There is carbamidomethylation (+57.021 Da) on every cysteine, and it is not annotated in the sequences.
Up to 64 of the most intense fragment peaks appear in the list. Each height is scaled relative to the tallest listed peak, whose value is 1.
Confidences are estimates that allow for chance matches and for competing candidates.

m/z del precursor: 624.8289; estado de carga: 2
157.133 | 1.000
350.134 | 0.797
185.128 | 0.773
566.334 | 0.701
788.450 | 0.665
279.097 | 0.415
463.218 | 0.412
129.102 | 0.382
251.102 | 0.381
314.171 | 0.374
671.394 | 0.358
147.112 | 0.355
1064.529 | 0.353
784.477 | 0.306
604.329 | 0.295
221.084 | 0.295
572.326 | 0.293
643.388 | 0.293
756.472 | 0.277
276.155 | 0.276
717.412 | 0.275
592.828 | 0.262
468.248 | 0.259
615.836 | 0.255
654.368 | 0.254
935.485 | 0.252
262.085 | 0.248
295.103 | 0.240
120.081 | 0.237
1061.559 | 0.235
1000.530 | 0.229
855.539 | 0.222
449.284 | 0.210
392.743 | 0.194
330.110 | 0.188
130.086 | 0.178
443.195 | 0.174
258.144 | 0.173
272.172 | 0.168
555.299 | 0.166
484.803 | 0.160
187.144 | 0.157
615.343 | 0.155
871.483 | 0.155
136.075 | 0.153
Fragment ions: 157.133: a2, 185.128: b2, 788.450: y7, 129.102: y1-H2O, 314.171: b3, 147.112: y1, 1064.529: y9, 604.329: y5, 276.155: y2, 717.412: y6, 592.828: prec-CH4SO++, 468.248: y8++, 935.485: y8, 1000.530: y9-CH4SO, 130.086: y1-NH3, 443.195: b4-H2O, 258.144: y2-H2O, 871.483: y8-CH4SO
Sequences that fit:
  ALEM[+15.9949]ALSQIEK - 99%
Elemental formula: C53H93N13O19S | Theoretical neutral mass: 1247.6431 Da | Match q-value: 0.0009 | Order not fixed by the main ion series: A1-L2, S7-I9

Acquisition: Conditions of this sample: material: biological traces on historical clothing; extract: SDS-PAGE single band, trypsin digest. Peptides were produced with trypsin as the protease. Source instrument: Orbitrap Astral.